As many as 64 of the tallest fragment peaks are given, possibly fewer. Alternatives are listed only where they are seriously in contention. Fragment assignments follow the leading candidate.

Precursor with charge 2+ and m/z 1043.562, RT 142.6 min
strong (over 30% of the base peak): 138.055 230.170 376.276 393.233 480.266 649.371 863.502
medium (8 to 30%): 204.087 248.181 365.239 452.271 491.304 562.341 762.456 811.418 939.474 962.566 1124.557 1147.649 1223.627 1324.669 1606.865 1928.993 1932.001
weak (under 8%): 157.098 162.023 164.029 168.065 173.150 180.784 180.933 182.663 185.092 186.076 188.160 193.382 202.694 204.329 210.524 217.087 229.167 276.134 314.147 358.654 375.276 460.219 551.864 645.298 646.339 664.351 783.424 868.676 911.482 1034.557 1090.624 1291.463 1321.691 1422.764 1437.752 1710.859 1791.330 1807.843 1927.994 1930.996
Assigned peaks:
int. SP-CO	157.098
int. SP	185.092
intact tag	230.170
int. FQ	276.134
int. QGQ	314.147
a1	365.239
y1	376.276
b1	393.233
a2	452.271
int. PSFQ	460.219
b2	480.266
y2	491.304
y3	562.341
int. PSFQGQ	645.298
b4-H2O	646.339
y4	649.371
b4	664.351
y5	762.456
a5	783.424
b5	811.418
y6	863.502
a6	911.482
b6	939.474
y7	962.566
prec-H2O++	1034.557
y8	1090.624
b8	1124.557
y9	1147.649
b9	1223.627
b10	1324.669
y11	1422.764
b11	1437.752
y13	1606.865
b14	1710.859
ID: (+229.16)-YSPSFQGQVTISADK(+229.16)
Reliability: confident
PTMs: a TMT 6/10/11-plex tag on the N-terminus and a TMT 6/10/11-plex tag on K15
Formula: C88[13C]8H150N20[15N]2O29
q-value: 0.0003
Protein's organism: Homo sapiens

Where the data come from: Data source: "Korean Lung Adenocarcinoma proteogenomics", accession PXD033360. Sample from Homo sapiens. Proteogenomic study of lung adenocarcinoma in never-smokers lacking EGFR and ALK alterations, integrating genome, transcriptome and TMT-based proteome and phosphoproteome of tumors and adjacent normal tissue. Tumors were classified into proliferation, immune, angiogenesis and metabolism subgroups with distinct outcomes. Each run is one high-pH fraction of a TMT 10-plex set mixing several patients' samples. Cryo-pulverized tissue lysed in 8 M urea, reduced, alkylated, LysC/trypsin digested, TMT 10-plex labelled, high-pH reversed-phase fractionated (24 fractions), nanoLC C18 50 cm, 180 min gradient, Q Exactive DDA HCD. Experimental condition: material: lung tissue; clinical group: never-smoker lung adenocarcinoma without EGFR or ALK alteration; extract: tryptic peptides, high-pH reversed-phase fraction, global proteome; fraction: 23. Protease for the digest: trypsin. Spectra were acquired by HCD fragmentation; the instrument was Q Exactive.